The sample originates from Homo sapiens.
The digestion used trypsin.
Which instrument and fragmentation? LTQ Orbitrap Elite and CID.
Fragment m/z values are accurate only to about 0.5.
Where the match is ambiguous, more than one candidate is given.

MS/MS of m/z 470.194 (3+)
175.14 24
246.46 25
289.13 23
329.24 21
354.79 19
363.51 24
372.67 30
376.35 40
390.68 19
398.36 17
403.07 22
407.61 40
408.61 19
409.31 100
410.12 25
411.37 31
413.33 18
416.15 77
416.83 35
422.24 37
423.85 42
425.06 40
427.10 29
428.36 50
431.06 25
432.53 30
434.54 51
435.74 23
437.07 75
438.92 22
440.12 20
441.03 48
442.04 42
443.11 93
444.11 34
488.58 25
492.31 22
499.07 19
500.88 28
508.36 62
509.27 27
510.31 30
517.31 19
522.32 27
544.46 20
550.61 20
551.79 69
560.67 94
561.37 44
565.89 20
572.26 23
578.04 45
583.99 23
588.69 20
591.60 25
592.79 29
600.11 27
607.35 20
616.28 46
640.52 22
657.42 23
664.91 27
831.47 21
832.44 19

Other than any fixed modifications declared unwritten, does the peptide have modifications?
Yes; carbamidomethylation on C1, oxidation on W4 and oxidation on M7.

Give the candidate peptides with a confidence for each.
C(+57.02)QSW(+15.99)SSM(+15.99)TPHR
Probability correct: 0.85
Close rivals: none close

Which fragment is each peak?
175.14 [y1] | 289.13 [b2] | 329.24 [y5^2+] | 372.67 [y6^2+] | 376.35 [b3 or b6^2+] | 409.31 [y3] | 410.12 [y3 isotope] | 416.15 [y7^2+] | 500.88 [b8^2+] | 510.31 [y4] | 517.31 [y8^2+] | 560.67 [y9^2+] | 657.42 [y5] | 831.47 [y7]